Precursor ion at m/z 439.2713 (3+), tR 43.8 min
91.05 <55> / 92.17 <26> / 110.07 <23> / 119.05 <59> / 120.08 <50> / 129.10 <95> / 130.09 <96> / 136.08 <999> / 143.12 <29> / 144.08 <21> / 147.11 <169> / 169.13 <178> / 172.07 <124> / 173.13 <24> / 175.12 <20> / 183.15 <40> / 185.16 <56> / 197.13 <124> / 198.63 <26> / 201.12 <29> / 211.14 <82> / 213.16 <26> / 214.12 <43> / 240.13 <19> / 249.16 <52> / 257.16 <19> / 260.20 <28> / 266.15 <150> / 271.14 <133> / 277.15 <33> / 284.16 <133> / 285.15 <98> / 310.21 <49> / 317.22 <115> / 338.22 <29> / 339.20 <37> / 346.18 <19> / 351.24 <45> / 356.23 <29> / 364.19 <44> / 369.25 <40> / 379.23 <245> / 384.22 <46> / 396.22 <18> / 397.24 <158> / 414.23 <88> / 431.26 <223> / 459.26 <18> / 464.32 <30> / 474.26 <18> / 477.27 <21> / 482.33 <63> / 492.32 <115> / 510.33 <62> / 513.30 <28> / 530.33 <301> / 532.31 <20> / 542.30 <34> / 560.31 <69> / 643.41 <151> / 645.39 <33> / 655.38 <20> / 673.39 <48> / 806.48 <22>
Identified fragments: y1 +K 147.11; y2 +I 260.20; y3 +G 317.22; y4 +N 431.26; y5 +V 530.33; y6 +L 643.41; y7 +Y 806.48; b2 +IP 211.14; b3 +V 310.21; b4 +S 397.24; b5 +I 510.33; b6 +Y 673.39; y1-H2O 129.10; y1-NH3 130.09; y4-NH3 414.23; y5-NH3 513.30; b4-H2O 379.23; b5-H2O 492.32; b6-H2O 655.38; a2 183.15; a4 369.25; a5 482.33; a6 645.39; int(NG-CO) 144.08; int(PV-CO) 169.13; int(NG) 172.07; int(SI-CO) 173.13; int(LV-CO) 185.16; int(PV) 197.13; int(SI) 201.12; int(LV) 213.16; int(VN) 214.12; int(IY-CO) 249.16; int(PVS-H2O) 266.15; int(VNG) 271.14; int(IY) 277.15; int(PVS) 284.16; int(NGI) 285.15; int(SIY-H2O) 346.18; int(SIY) 364.19; int(LVNG) 384.22; int(SIYL) 477.27; int(PVSIY) 560.31; Y immonium 136.08
What it could be:
* IPVSIYLVNGIK, 99%
Molecular formula: C63H106N14O16
Theoretical neutral mass: 1314.7911 Da
Bond coverage: 10 of 11
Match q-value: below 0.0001
From protein: RNA-binding protein Hfq (hfq, B6EMQ7)
Location: 20-31
Taxon: Aliivibrio salmonicida
Observed mass: 1314.792 Da
Stretches of unproven order: I1-P2

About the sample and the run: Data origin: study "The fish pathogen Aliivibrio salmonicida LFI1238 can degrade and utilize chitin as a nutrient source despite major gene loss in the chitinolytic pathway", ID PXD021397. The sample analysed here came from Aliivibrio salmonicida LFI1238. Sample details: strain: LFI1238; medium: minimal medium with 1% beta-chitin as sole carbon source; time: mid-exponential phase. Digest: trypsin. Note that the data were acquired on Q Exactive with HCD fragmentation.